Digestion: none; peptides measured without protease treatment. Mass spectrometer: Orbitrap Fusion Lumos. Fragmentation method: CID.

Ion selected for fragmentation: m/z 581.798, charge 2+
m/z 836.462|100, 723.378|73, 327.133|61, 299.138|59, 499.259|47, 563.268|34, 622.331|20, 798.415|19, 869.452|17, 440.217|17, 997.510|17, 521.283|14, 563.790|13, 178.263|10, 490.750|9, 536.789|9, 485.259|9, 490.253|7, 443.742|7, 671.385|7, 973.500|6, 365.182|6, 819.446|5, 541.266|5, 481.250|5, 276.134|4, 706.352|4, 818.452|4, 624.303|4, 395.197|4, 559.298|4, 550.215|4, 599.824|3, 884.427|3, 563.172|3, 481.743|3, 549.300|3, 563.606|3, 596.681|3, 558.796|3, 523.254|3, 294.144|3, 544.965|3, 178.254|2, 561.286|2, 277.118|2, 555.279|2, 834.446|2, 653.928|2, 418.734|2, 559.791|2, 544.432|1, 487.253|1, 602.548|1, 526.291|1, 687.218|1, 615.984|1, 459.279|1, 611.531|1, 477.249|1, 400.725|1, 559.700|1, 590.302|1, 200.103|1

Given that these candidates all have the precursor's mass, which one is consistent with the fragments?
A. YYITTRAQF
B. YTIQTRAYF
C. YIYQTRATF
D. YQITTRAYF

The answer is A.

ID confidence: very strong
Annotation: y2 +QF (294.14); y3 +A (365.18); y4 +R (521.28); y5 +T (622.33); y6 +T (723.38); y7 +I (836.46); y7^2+ (418.73); b2 +YY (327.13); b3 +I (440.22); b4 +T (541.27); b6 +TR (798.42); b7 +A (869.45); b8 +Q (997.51); b8^2+ (499.26); y2-H2O (276.13); y2-NH3 (277.12); y6-NH3 (706.35); y7-H2O (818.45); b4-H2O (523.25); b5-H2O (624.30); b8-H2O^2+ (490.25); b8-NH3^2+ (490.75); a2 (299.14); int AQ (200.10)